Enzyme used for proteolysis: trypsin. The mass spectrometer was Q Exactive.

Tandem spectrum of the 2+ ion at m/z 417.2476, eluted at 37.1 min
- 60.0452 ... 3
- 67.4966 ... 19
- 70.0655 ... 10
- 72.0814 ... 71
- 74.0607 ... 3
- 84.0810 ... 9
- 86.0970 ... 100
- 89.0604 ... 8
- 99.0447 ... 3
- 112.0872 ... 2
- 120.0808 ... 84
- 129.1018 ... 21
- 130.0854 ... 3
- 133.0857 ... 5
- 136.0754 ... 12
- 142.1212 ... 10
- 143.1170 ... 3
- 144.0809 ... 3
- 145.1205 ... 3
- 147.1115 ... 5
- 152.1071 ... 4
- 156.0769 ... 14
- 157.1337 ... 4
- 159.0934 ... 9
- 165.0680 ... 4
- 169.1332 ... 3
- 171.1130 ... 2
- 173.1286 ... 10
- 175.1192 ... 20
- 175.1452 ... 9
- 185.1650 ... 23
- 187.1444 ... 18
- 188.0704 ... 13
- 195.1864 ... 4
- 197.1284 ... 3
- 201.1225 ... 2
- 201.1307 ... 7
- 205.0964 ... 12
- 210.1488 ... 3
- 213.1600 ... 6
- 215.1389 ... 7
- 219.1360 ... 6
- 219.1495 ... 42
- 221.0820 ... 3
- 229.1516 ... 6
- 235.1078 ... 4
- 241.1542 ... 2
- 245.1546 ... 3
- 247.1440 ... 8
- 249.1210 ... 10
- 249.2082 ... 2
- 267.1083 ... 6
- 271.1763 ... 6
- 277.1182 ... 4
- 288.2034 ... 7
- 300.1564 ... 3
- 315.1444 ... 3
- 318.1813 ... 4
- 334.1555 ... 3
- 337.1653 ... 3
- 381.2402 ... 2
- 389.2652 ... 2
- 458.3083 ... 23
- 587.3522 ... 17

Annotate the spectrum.
y1 175.12
y2 288.20
y4 458.31
y5 587.35
b2 247.14
y2-NH3 271.18
a2 219.15
int(GI-CO) 143.12
int(GI) 171.11
int(FE) 277.12
int(EGI) 300.16
immonium V 72.08
immonium L/I 86.10
immonium R-NH3 112.09
immonium F 120.08

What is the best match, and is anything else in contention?
VFEGILR, strong

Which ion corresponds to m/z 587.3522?
For m/z 587.3522, the assignment is y5: the last 5 residues (EGILR), charge 1+.

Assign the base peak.
The m/z 86.0970 peak is immonium L/I, meaning the immonium ion of leucine or isoleucine.

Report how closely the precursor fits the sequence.
The m/z calculates to 417.2476, so the error is 0.0 ppm.

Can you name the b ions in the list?
b2.